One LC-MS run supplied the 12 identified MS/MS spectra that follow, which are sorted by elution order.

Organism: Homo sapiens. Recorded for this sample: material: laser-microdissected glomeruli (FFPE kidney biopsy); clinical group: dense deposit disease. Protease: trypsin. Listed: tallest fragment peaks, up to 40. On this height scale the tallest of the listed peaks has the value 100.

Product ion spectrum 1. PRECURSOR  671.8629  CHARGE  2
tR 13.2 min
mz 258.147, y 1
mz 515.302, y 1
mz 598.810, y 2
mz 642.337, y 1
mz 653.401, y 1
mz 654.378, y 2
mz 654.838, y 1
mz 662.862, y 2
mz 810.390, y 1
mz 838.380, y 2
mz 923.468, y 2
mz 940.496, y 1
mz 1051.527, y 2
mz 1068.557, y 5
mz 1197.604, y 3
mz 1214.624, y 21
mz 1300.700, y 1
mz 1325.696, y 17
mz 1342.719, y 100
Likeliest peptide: RRAEENALQQK
Match confidence: 0.90
Intensity explained: 70%; Neutral mass: 1341.711 Da; Order not fixed by the main ion series: R1-E5, N6-L8
Fragment matches: p at 1342.719; b9 at 1068.557; b10++ at 598.810; p-H2O++ at 662.862; b9-NH3 at 1051.527; b8-NH3 at 923.468; b7-NH3 at 810.390; b5 at 642.337; b8 at 940.496; y2-NH3 at 258.147

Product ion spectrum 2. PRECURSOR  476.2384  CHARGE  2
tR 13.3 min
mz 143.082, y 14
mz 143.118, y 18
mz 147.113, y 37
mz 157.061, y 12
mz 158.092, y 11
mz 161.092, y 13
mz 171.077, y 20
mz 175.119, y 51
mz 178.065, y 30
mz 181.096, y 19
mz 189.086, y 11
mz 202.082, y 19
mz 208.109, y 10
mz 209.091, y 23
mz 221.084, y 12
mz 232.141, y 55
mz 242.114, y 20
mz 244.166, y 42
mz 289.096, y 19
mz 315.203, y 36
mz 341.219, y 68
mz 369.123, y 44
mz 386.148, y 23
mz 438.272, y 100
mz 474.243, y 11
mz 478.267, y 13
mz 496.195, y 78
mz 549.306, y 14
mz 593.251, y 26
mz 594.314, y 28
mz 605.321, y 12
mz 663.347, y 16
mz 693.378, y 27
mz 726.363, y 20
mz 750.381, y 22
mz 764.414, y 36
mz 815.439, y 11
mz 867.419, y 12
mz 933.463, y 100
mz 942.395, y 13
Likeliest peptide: QPC(cam)QPPPK
Match confidence: 0.99
Intensity explained: 44%; Neutral mass: 950.462 Da; Order not fixed by the main ion series: Q1-P2
Fragment matches: y4 at 438.272; b4-H2O at 496.195; y3 at 341.219; b3-NH3 at 369.123; y2 at 244.166; y1 at 147.113; b5-H2O at 593.251; b3 at 386.148; b2-NH3 at 209.091; y6 at 726.363; int C(cam)Q at 289.096; y5-NH3 at 549.306; b2-H2O at 208.109

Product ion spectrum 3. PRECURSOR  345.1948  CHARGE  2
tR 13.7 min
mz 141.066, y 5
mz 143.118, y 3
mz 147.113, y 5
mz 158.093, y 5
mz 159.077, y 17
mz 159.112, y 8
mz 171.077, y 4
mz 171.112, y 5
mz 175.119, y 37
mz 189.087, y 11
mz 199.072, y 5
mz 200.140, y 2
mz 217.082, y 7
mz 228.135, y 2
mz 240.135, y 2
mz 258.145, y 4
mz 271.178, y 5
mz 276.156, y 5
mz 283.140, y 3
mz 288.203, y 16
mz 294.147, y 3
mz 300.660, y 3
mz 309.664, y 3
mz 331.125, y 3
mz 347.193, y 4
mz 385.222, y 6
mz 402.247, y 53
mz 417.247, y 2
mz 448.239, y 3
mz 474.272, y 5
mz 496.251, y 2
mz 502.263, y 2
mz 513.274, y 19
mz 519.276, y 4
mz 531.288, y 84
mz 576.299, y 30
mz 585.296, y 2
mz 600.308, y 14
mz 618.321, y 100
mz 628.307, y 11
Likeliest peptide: LGATAEK
Match confidence: 0.90
Intensity explained: 13%; Neutral mass: 688.375 Da; Order not fixed by the main ion series: none
Fragment matches: y6 at 576.299; y1 at 147.113; b2 at 171.112; y2 at 276.156; y5 at 519.276; y3 at 347.193; y2-H2O at 258.145; y4 at 448.239; a2 at 143.118

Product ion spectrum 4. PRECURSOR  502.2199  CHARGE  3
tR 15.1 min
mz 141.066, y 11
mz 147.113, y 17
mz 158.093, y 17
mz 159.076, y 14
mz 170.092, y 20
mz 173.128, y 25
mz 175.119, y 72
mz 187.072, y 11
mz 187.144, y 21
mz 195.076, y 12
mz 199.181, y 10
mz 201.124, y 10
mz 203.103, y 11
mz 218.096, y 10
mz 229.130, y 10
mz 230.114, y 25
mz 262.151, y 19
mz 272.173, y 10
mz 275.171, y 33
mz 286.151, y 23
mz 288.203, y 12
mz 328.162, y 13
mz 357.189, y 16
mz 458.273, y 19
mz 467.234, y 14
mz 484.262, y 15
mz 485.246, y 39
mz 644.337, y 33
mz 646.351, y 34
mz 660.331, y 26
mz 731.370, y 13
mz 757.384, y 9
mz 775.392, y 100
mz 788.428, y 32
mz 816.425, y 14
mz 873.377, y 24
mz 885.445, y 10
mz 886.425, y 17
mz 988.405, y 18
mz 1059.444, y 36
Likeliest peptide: NMTVADSGTNHDSR
Match confidence: 0.90
Intensity explained: 23%; Neutral mass: 1503.638 Da; Order not fixed by the main ion series: N1-V4, S7-D12
Fragment matches: y1 at 175.119; y10 at 1059.444; y8 at 873.377; y2 at 262.151; y9 at 988.405; y1-NH3 at 158.093; a2 at 218.096

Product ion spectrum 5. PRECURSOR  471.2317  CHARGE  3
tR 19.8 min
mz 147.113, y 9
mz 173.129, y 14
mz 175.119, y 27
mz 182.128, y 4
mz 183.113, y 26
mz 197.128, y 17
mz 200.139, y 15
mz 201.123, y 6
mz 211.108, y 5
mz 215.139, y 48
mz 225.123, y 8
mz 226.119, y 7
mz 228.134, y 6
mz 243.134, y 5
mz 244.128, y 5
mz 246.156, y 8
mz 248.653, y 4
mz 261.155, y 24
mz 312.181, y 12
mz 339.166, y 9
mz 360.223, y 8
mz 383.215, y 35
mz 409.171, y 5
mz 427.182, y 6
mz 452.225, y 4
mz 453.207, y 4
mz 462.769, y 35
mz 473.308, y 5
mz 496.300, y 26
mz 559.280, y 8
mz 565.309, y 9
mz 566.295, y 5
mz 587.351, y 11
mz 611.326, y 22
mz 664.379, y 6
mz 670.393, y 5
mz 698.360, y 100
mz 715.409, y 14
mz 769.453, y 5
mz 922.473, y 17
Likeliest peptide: SIVATDHEPTDAR
Match confidence: 0.90
Intensity explained: 15%; Neutral mass: 1410.673 Da; Order not fixed by the main ion series: S1-I2, V3-E8, P9-D11
Fragment matches: y1 at 175.119; b2-H2O at 183.113; a2 at 173.129; y5 at 559.280; y2 at 246.156; b2 at 201.123
Further peaks fit a co-eluting peptide: QVQNLVNK/2 at m/z 471.77, with y1 at 147.113; b2 at 228.134; y2 at 261.155; y3 at 360.223; y4 at 473.308; y5 at 587.351; y6 at 715.409

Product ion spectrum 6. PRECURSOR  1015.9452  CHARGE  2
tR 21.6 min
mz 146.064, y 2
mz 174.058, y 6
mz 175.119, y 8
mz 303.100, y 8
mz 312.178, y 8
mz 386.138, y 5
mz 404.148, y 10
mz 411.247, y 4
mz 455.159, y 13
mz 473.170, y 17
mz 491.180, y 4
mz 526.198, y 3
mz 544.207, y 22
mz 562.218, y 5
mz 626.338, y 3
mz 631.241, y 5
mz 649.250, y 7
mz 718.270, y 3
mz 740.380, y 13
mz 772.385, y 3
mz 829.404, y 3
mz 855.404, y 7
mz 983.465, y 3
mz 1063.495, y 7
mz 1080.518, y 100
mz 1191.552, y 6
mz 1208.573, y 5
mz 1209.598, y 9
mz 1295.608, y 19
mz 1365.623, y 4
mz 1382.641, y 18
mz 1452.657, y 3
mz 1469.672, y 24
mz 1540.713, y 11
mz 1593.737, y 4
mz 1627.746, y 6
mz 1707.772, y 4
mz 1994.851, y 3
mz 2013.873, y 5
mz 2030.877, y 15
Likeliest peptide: (ac)-METSASSSQPQDNSQVHR
Match confidence: 0.99
Intensity explained: 88%; Neutral mass: 2029.876 Da; Order not fixed by the main ion series: S14-Q15
Fragment matches: y9 at 1080.518; y13 at 1469.672; b5-H2O at 544.207; y11 at 1295.608; y12 at 1382.641; b4-H2O at 473.170; p at 2030.877; y6 at 740.380; y14 at 1540.713; b3 at 404.148; y2 at 312.178; b2 at 303.100; y1 at 175.119; y9-NH3 at 1063.495; y7 at 855.404; b6 at 649.250; y15 at 1627.746; y10-NH3 at 1191.552; b1 at 174.058; b5 at 562.218; y10 at 1208.573; b3-H2O at 386.138; b6-H2O at 631.241; b4 at 491.180; y12-NH3 at 1365.623; y3 at 411.247; y5 at 626.338; y8 at 983.465; y13-NH3 at 1452.657; b7-H2O at 718.270; a1 at 146.064

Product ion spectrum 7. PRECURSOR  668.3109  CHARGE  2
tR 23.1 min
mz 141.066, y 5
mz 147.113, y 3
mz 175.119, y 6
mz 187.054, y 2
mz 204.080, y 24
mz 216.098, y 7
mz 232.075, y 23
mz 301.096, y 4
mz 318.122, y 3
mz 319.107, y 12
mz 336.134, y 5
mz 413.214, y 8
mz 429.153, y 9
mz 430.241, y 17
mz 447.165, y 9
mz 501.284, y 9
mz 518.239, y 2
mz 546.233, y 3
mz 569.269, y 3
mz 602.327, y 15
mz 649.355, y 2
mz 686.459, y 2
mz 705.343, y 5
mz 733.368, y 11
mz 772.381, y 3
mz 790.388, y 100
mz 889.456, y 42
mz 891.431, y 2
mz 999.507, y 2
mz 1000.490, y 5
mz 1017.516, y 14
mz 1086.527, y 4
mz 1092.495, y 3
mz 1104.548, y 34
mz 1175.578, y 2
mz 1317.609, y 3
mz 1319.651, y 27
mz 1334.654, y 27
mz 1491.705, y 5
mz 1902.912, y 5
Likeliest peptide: C(cam)ASQVGMTAPGTR
Match confidence: 0.99
Intensity explained: 76%; Neutral mass: 1334.607 Da; Order not fixed by the main ion series: T8-A9, P10-T12
Fragment matches: y8 at 790.388; y9 at 889.456; y11 at 1104.548; a2 at 204.080; b2 at 232.075; y4 at 430.241; y6 at 602.327; y10 at 1017.516; b3 at 319.107; y7 at 733.368; b4-H2O at 429.153; b4 at 447.165; y4-NH3 at 413.214; int SQ at 216.098; y1 at 175.119; y10-NH3 at 1000.490; b3-H2O at 301.096; y11-H2O at 1086.527; y8-H2O at 772.381; b5 at 546.233; y10-H2O at 999.507; y12 at 1175.578; a5 at 518.239

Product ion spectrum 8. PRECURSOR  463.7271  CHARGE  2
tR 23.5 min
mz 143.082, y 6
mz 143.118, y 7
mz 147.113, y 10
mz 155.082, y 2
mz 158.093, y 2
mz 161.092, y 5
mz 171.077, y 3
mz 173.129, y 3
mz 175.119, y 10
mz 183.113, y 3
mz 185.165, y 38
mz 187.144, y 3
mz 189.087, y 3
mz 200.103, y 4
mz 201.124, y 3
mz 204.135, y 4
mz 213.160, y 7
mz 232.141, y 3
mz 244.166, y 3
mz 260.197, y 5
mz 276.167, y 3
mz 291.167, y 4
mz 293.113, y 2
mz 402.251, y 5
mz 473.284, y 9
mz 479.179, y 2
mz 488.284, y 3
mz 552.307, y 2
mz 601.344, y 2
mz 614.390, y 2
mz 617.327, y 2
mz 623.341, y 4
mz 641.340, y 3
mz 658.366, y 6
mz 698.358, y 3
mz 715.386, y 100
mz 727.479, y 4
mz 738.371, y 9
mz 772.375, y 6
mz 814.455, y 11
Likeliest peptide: STDAYELK
Match confidence: 0.90
Intensity explained: 13%; Neutral mass: 925.440 Da; Order not fixed by the main ion series: S1-T2, Y5-E6
Fragment matches: y1 at 147.113; y6 at 738.371; y2 at 260.197; a2 at 161.092; y5 at 623.341; b2 at 189.087; b2-H2O at 171.077; y4 at 552.307
Further peaks fit a co-eluting peptide: LVGGQAGLGR/2 at m/z 464.27, with y1 at 175.119; b2 at 213.160; y2 at 232.141; y5 at 473.284; y6 at 601.344; y7 at 658.366; y8 at 715.386; y9 at 814.455

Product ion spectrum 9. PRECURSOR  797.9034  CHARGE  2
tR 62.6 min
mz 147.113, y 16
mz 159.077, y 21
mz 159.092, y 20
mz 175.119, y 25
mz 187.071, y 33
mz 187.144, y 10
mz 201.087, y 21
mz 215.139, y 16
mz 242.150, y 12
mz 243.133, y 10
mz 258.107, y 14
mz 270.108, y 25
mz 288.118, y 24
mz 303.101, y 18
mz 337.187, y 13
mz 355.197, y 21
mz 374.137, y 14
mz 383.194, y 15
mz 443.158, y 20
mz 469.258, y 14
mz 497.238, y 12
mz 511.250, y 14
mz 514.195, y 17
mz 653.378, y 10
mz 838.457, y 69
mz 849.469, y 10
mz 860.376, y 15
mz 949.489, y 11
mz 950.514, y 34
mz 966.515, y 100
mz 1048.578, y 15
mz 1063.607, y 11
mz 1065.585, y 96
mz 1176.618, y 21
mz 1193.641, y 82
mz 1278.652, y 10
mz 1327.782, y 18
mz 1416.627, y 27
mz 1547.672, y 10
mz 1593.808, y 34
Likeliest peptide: (ac)-MEASALTSSAVTSVAK
Match confidence: 0.90
Intensity explained: 14%; Neutral mass: 1593.792 Da; Order not fixed by the main ion series: M1-E2, S4-A5, S8-A15
Fragment matches: y10 at 950.514; b4-H2O at 443.158; b2 at 303.101; b5-H2O at 514.195; y1 at 147.113; b3 at 374.137; y11 at 1063.607; y9 at 849.469
Further peaks fit a co-eluting peptide: EGTIQVQGQALFFR/2 at m/z 797.42, with y1 at 175.119; b2 at 187.071; b3 at 288.118; y3 at 469.258; y5 at 653.378; y7 at 838.457; y8 at 966.515; y9 at 1065.585; y10 at 1193.641

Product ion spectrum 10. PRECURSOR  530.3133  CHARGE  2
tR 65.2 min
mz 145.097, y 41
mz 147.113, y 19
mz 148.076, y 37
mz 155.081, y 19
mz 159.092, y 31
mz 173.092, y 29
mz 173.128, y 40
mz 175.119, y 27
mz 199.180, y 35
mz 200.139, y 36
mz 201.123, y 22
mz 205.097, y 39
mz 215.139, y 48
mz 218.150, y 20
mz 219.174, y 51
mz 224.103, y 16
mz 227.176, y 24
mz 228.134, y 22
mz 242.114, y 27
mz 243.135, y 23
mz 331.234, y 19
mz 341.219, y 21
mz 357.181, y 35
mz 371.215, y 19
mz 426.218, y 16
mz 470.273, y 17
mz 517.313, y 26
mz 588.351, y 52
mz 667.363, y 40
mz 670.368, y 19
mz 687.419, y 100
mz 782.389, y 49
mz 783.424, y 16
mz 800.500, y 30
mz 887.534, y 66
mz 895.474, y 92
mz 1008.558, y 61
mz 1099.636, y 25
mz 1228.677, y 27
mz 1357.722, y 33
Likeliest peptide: ATSIVAWLAK
Match confidence: 0.99
Intensity explained: 41%; Neutral mass: 1058.612 Da; Order not fixed by the main ion series: A1-T2
Fragment matches: y6 at 687.419; y8 at 887.534; y5 at 588.351; a2 at 145.097; y2-H2O at 200.139; Imm-W at 159.092; y7 at 800.500; b2 at 173.092; b3-H2O at 242.114; y4 at 517.313; y2-NH3 at 201.123; y2 at 218.150; y3 at 331.234; b2-H2O at 155.081; y1 at 147.113; int IVAW at 470.273
Further peaks fit a co-eluting peptide: LENLLLLDLQHNR/3 at m/z 530.97, with y1 at 175.119; b2 at 243.135; y3 at 426.218; y5 at 667.363; y6 at 782.389; y7 at 895.474; y8 at 1008.558

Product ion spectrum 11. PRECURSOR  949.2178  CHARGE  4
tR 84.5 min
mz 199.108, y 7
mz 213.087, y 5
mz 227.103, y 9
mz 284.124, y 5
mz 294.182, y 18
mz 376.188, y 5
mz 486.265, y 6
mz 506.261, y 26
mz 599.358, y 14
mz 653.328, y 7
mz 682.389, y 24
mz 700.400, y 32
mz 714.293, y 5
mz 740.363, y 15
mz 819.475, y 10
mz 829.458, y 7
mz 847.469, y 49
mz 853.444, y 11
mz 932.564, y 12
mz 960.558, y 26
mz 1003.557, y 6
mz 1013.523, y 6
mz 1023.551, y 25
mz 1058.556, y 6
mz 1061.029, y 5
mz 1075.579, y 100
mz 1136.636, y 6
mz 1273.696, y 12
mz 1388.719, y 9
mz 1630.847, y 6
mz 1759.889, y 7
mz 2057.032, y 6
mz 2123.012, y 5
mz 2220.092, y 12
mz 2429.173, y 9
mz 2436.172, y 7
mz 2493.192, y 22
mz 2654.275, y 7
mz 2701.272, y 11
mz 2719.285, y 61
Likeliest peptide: RETVLTFIDPEGSEVDM(ox)VEEIDHIGIISFPDFK
Match confidence: 0.99
Intensity explained: 91%; Neutral mass: 3792.842 Da; Order not fixed by the main ion series: R1-V4, L5-T6, P10-E11, S13-E14, V15-V18, E20-I21, G25-I26, P30-D31, F32-K33
Fragment matches: b9 at 1075.579; y24 at 2719.285; b7 at 847.469; b6 at 700.400; y4 at 506.261; b8 at 960.558; y9 at 1023.551; b6-H2O at 682.389; y22 at 2493.192; y2 at 294.182; y6 at 740.363; a8 at 932.564; y11 at 1273.696; y19 at 2220.092; y24-H2O at 2701.272; y7 at 853.444; a7 at 819.475; y12 at 1388.719; int PE at 227.103; y21 at 2436.172; y15 at 1759.889; int PE-CO at 199.108; y5 at 653.328; b7-H2O at 829.458; y14 at 1630.847; y10 at 1136.636; y18-CH4SO at 2057.032; b4 at 486.265; b9-NH3 at 1058.556; int FID at 376.188; int PEG at 284.124; int DP at 213.087

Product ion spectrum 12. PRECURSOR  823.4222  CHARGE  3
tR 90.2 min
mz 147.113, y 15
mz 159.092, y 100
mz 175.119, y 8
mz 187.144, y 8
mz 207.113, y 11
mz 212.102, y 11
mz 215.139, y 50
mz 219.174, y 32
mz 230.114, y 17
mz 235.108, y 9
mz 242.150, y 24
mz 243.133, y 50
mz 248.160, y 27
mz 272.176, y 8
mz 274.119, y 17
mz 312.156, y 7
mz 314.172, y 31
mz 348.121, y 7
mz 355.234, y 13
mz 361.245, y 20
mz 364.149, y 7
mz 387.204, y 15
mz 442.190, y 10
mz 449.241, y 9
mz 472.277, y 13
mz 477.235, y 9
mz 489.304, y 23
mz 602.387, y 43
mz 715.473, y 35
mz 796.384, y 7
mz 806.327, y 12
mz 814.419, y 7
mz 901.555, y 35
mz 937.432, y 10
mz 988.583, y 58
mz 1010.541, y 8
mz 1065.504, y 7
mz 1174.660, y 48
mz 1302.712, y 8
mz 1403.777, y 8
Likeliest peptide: IEAYMDTLQTQWSWILQITK
Match confidence: 0.99
Intensity explained: 87%; Neutral mass: 2467.245 Da; Order not fixed by the main ion series: I1-E2, M5-L8
Fragment matches: Imm-W at 159.092; y8 at 988.583; a2 at 215.139; b2 at 243.133; y9 at 1174.660; y5 at 602.387; y7 at 901.555; y6 at 715.473; b3 at 314.172; y2 at 248.160; int LQ at 242.150; y4 at 489.304; y3 at 361.245; int WS at 274.119; int QT at 230.114; int SWI at 387.204; y1 at 147.113; y4-NH3 at 472.277; int ILQ at 355.234; int QT-H2O at 212.102; int AY-CO at 207.113; b8 at 937.432; a4 at 449.241; b4 at 477.235; int AY at 235.108; y10 at 1302.712; y11 at 1403.777; b9 at 1065.504; int EAY at 364.149; int MDT at 348.121